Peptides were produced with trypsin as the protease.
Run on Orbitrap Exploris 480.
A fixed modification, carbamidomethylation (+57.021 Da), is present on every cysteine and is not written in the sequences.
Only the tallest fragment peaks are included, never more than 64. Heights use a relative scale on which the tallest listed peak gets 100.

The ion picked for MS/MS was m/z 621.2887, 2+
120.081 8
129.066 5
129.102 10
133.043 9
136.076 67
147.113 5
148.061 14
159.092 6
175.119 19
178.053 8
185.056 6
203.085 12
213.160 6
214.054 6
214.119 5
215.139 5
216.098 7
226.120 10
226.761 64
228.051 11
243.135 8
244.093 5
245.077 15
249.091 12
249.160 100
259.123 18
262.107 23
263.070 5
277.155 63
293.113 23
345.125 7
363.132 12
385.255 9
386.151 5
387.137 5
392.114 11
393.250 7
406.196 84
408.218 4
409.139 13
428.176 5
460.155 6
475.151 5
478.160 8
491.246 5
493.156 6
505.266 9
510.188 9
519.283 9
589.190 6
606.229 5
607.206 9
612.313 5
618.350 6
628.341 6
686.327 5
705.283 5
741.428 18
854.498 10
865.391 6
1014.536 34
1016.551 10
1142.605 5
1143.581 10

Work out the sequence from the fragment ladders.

The precursor appears at m/z 621.2887 with charge 2+; its neutral mass is 1240.563 Da.

y series (read from the C-terminus; start 19.018, water plus a proton):
y1 148.061: +129.043 = E
y2 262.107: +114.046 = N
y3 409.139: +147.032 = M(+15.99)
y4 510.188: +101.049 = T
Final y -> MH+: 731.38 = residues left unassigned

b ladder from the N-terminus, baseline proton = 1.007:
b2 277.155: +276.148 = a gap that could be L/I + Y
b3 406.196: +129.041 = E
b4 519.283: +113.087 = L/I
b5 618.350: +99.067 = V

b 618.350 plus y 510.188 differs from the neutral mass plus two protons by 114.04 = N

Putting the steps together: <gap 276.148>ELVNTM(ox)NE. This is not a full sequence. L = Leu or Ile.

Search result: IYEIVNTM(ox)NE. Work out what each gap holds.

276.148 Da is IY, whose residues add up to 276.147.
The peptide's calculated mass is 1240.565 Da.

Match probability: 0.99
Peaks accounted for:
249.160: a2+
406.196: b3+
136.076: imm. Y
277.155: b2+
262.107: y2+
293.113: int(YE)
245.077: y2-NH3+
148.061: y1+
409.139: y3+
249.091: int(TM(ox))
363.132: int(NTM(ox))
392.114: y3-NH3+
607.206: y5-NH3+
519.283: b4+
510.188: y4+
505.266: int(YEIV)
243.135: int(EI)
216.098: int(NT)
345.125: int(NTM(ox)-H2O)
618.350: b5+
213.160: int(IV)
493.156: y4-NH3+
705.283: y6-H2O+
215.139: int(EI-CO)
214.119: int(VN)
244.093: y2-H2O+